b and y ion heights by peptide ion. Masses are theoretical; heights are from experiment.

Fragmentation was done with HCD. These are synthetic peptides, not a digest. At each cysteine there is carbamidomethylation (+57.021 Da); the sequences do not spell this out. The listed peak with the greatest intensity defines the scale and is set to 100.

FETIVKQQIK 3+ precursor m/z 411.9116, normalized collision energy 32
{147.113, 43%} y1
{260.197, 17%} y2
{277.118, 39%} b2
{322.708, 16%} y5++
{372.242, 31%} y6++
{378.166, 17%} b3
{388.255, 19%} y3
{428.784, 17%} y7++
{479.308, 29%} y8++
{491.250, 1%} b4
{516.314, 43%} y4
{543.830, 12%} y9++
{644.409, 93%} y5
{743.477, 100%} y6
{846.472, 1%} b7
{856.561, 13%} y7
{957.609, 1%} y8

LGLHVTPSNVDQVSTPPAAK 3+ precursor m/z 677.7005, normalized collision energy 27
{147.113, 2%} y1
{218.150, 2%} y2
{289.187, 1%} y3
{386.240, 4%} y4
{403.232, 1%} b8++
{421.256, 3%} b4
{449.753, 1%} y9++
{460.253, 18%} b9++
{483.293, 54%} y5
{507.267, 1%} y10++
{509.788, 21%} b10++
{520.324, 10%} b5
{567.301, 24%} b11++
{584.340, 18%} y6
{621.372, 23%} b6
{631.330, 34%} b12++
{671.372, 100%} y7
{680.865, 15%} b13++
{705.865, 2%} y14++
{718.425, 1%} b7
{724.381, 3%} b14++
{770.441, 30%} y8
{805.457, 4%} b8
{898.499, 10%} y9
{919.500, 34%} b9
{1013.526, 16%} y10
{1018.568, 15%} b10
{1133.595, 14%} b11
{1261.654, 8%} b12

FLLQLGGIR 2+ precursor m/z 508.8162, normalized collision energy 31
{175.119, 5%} y1
{261.160, 46%} b2
{288.203, 1%} y2
{322.198, 2%} y6++
{345.224, 3%} y3
{374.244, 5%} b3
{378.740, 4%} y7++
{402.246, 36%} y4
{502.302, 3%} b4
{515.330, 48%} y5
{643.389, 54%} y6
{756.473, 100%} y7
{869.557, 9%} y8

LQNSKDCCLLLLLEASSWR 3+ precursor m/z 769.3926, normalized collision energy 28
{175.119, 6%} y1
{242.150, 16%} b2
{361.198, 10%} y2
{424.717, 2%} y7++
{443.225, 3%} b4
{448.230, 22%} y3
{481.259, 3%} y8++
{503.708, 16%} b8++
{535.262, 41%} y4
{560.250, 42%} b9++
{606.299, 54%} y5
{616.792, 66%} b10++
{673.334, 60%} b11++
{686.347, 3%} b6
{729.876, 25%} b12++
{735.342, 92%} y6
{786.418, 4%} b13++
{846.377, 4%} b7
{848.426, 100%} y7
{850.939, 3%} b14++
{886.458, 4%} b15++
{961.510, 54%} y8
{975.992, 2%} y16++
{1006.408, 6%} b8
{1033.014, 7%} y17++
{1074.594, 37%} y9
{1119.492, 14%} b9
{1187.678, 10%} y10
{1232.576, 18%} b10
{1300.762, 3%} y11
{1345.660, 10%} b11
{1458.744, 4%} b12

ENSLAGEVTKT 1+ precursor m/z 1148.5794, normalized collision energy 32
{244.093, 43%} b2
{248.160, 69%} y2
{331.125, 100%} b3
{349.208, 48%} y3
{444.209, 52%} b4
{448.277, 57%} y4
{515.246, 43%} b5
{572.267, 25%} b6
{577.319, 35%} y5
{634.341, 98%} y6
{701.310, 98%} b7
{705.378, 72%} y7
{800.378, 25%} b8
{818.462, 18%} y8
{905.494, 26%} y9
{1019.537, 28%} y10